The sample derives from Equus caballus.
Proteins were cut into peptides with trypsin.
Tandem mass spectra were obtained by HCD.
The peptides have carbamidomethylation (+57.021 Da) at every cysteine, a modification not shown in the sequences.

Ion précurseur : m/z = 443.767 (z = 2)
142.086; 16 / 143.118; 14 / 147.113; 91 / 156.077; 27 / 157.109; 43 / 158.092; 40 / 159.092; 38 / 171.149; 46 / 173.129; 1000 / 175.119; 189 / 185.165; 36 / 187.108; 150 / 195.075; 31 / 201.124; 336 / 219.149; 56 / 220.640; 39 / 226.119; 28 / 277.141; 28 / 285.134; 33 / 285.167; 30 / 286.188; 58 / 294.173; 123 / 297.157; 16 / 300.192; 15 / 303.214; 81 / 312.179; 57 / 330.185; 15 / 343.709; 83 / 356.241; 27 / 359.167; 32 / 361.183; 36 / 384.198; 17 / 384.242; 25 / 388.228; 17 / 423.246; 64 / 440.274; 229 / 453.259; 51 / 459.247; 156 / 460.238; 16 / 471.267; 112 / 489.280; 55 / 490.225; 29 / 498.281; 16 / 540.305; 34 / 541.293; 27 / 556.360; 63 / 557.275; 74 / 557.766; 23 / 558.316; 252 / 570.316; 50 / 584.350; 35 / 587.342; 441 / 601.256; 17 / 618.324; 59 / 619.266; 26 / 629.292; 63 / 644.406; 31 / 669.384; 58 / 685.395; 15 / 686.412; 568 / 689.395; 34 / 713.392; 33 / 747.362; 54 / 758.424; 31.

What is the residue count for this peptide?
The peptide has 7 residues.

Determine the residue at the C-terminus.
Lysine, symbol K.

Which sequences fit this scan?
1. SIVFHRK (very high, 99%)

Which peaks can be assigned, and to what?
147.113 (y1), 173.129 (a2), 201.124 (b2), 285.134 (int(FH)), 286.188 (y2-NH3), 294.173 (y4^2), 300.192 (b3), 303.214 (y2), 343.709 (y5^2), 423.246 (y3-NH3), 440.274 (y3), 540.305 (int(VFHR)), 570.316 (y4-NH3), 587.342 (y4), 669.384 (y5-NH3), 686.412 (y5)
Probably co-isolated: RQVSIEEGERK (3+), giving 285.167 (b2), 471.267 (b4), 489.280 (y4), 584.350 (b5), 618.324 (y5), 713.392 (b6), 747.362 (y6)